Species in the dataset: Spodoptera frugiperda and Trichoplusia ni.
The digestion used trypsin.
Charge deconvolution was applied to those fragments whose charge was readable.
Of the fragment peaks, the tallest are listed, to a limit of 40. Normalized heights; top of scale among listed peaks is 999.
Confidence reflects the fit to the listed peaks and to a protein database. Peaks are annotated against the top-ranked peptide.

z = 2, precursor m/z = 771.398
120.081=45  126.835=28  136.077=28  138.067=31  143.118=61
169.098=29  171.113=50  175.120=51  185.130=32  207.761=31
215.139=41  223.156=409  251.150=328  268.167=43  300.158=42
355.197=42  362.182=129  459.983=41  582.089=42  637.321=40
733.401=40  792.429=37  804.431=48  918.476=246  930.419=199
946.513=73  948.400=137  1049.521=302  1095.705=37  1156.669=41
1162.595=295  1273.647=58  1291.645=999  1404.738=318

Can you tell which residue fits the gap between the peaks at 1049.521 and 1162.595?
The two peaks differ by 113.074; this matches leucine or isoleucine (L/I), residue mass 113.084.

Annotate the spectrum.
mz,ion
175.120,y1 +R
733.401,y7
804.431,y8 +A
918.476,y9 +N
1049.521,y10 +M
1162.595,y11 +L
1291.645,y12 +E
1404.738,y13 +I
251.150,b2 +HI
1273.647,y12-H2O
637.321,y12-H2O^2+
362.182,b3-H2O
223.156,a2
143.118,internal IG-CO
171.113,internal IG
268.167,internal PIG
355.197,internal SPIG
120.081,imm. F

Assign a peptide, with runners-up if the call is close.
HIELMNASPIGGFR
Confidence: 99%
Runners-up: none

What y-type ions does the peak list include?
y1, y7, y8, y9, y10, y11, y12 and y13.